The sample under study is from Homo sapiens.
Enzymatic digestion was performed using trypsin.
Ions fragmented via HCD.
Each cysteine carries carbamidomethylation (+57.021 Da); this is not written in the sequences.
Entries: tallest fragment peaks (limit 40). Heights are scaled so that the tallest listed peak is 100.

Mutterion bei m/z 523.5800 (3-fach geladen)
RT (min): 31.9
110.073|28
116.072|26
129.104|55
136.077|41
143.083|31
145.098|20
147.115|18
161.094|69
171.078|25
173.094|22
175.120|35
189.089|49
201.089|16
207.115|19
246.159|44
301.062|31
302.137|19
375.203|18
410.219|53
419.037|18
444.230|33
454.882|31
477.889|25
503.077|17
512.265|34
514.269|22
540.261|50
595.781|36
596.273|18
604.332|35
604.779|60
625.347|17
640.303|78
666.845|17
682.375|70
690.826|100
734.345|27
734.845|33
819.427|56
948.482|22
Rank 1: TSTAEMEHGLHEAR [near certain, 99%]
Chemical formula: C63H101N21O24S; Precursor mass error: +8.4 ppm
Identified fragments:
175.120 → y1
246.159 → y2
375.203 → y3
512.265 → y4
625.347 → y5
682.375 → y6
819.427 → y7
410.219 → y7²⁺
948.482 → y8
540.261 → y9²⁺
604.779 → y10²⁺
640.303 → y11²⁺
690.826 → y12²⁺
734.345 → y13²⁺
189.089 → b2
595.781 → y10-H2O²⁺
596.273 → y10-NH3²⁺
171.078 → b2-H2O
161.094 → a2
145.098 → internal-TA-CO
173.094 → internal-TA
201.089 → internal-AE
302.137 → internal-TAE
110.073 → immonium H
734.845 → y13²⁺ M+1